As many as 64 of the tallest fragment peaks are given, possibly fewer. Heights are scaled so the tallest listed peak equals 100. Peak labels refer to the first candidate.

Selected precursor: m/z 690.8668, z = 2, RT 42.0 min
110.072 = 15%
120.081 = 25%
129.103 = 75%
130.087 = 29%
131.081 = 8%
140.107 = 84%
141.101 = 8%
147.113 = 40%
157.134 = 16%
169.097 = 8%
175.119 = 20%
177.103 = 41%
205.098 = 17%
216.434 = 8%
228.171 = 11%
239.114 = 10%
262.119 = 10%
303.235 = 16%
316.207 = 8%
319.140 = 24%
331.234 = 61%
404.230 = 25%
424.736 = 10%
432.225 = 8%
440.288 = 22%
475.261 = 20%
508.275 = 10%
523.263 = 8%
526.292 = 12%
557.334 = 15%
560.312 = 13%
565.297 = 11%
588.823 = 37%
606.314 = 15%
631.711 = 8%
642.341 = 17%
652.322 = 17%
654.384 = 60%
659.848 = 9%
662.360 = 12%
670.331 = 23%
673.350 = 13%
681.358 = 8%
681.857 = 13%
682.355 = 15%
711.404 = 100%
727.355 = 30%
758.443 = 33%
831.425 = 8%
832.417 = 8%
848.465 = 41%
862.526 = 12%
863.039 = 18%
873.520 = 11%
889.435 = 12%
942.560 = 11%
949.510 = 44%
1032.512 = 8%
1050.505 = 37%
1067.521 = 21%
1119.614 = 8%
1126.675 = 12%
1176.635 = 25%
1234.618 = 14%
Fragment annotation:
immonium H 110.072
immonium F 120.081
y1-H2O+ 129.103
y1-NH3+ 130.087
y1+ 147.113
a2+ 177.103
b2+ 205.098
int TH 239.114
b3+ 262.119
b4+ 319.140
y2+ 331.234
a5+ 404.230
y7++ 424.736
b5+ 432.225
y8++ 475.261
int PPEK[+56.0262] 508.275
y4+ 557.334
y10++ 560.312
y11++ 588.823
a7+ 642.341
b7-H2O+ 652.322
y5+ 654.384
y12++ 662.360
b7+ 670.331
parent-H2O++ 681.857
parent-NH3++ 682.355
y6+ 711.404
b8+ 727.355
y7+ 848.465
y8+ 949.510
b11+ 1050.505
y10+ 1119.614
y11+ 1176.635
b12+ 1234.618
Rank 1: GFGGITHGPPEK[+56.0262]K, probability 90%
Modifications: propionylation on K12; Formula: C63H97N17O18; Protein: Very long-chain specific acyl-CoA dehydrogenase, mitochondrial (ACADVL, P49748); Position in protein: 287-299; Organism: Homo sapiens

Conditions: Sample from Homo sapiens. Sample conditions: strain: U2OS; material: cells (histone gel bands from total extract). The digesting enzyme was trypsin. Run on Q Exactive HF, fragmented with HCD.